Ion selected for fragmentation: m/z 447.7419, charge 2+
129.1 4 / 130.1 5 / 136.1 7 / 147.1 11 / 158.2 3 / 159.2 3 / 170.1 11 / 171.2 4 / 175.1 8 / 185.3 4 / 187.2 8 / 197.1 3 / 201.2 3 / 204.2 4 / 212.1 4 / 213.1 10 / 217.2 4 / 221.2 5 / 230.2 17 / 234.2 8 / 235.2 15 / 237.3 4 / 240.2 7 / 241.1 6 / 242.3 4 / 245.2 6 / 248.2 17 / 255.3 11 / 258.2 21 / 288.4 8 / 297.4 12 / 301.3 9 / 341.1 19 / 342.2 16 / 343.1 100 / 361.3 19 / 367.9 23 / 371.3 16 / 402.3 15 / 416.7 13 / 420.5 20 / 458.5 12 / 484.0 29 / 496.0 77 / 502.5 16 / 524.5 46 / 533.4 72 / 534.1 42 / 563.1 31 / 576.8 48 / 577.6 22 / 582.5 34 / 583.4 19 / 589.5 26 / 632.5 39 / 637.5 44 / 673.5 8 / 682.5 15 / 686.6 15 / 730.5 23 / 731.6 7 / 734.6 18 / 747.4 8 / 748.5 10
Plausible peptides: {"C(+57.02)PLYITK": "99%"}
Modifications: carbamidomethylation on C1 | Formula: C41H67N9O11S | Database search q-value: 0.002 | Termini: one end was not made by the enzyme | Order not shown by the fragments: none
Fragment ions: 147.1 y1 +K, 248.2 y2 +T, 361.3 y3 +I, 524.5 y4 +Y, 637.5 y5 +L, 734.6 y6 +P, 367.9 y6²⁺, 258.2 b2 +C(+57.02)P, 371.3 b3 +L, 748.5 b6 +YIT, 240.2 b2-H2O, 730.5 b6-H2O, 230.2 a2 or y2-H2O, 136.1 Y immonium, 731.6 b6-H2O isotope

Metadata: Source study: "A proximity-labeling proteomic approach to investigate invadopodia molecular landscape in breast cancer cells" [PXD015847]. Sample: Homo sapiens. Recorded for this sample: strain: MDA-MB-231; material: cells; extract: avidin pulldown of biotinylated proteins. The digest was prepared with trypsin. Source instrument: LTQ Orbitrap Velos. Fragment tolerance: 0.5 m/z.